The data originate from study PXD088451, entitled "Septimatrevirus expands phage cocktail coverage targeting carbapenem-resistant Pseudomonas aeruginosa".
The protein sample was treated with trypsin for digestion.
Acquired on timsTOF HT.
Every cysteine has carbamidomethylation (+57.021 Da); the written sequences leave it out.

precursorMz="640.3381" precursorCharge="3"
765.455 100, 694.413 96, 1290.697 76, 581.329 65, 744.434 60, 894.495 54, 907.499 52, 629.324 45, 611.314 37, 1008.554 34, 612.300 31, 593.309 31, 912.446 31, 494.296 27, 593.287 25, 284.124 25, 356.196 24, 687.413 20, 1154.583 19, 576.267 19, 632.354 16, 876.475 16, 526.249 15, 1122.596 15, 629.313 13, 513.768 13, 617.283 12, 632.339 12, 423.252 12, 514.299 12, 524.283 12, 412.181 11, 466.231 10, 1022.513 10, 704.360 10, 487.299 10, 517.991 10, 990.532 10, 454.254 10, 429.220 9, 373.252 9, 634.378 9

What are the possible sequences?
QAAGTLSPADLEALSAYLK (very likely, 90%)

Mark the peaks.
{"423.252": "y3", "494.296": "y4", "581.329": "y5", "694.413": "y6", "765.455": "y7", "894.495": "y8", "1122.596": "y10", "1290.697": "y12", "629.324": "b7", "912.446": "b10", "1154.583": "b12", "876.475": "y8-H2O", "990.532": "y9-NH3", "412.181": "b5-NH3", "524.283": "b6-H2O", "611.314": "b7-H2O", "612.300": "b7-NH3", "284.124": "PAD internal", "526.249": "PADLE internal"}

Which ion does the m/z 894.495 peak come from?
m/z 894.495 is identified as y8, representing the last 8 residues (EALSAYLK), charge 1+.

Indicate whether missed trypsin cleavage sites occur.
The peptide contains none.

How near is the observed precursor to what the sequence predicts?
The theoretical m/z is 640.3422, which gives an error of -6.4 ppm.

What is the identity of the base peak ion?
The identity of the m/z 765.455 peak is y7: the last 7 residues (ALSAYLK), charge 1+.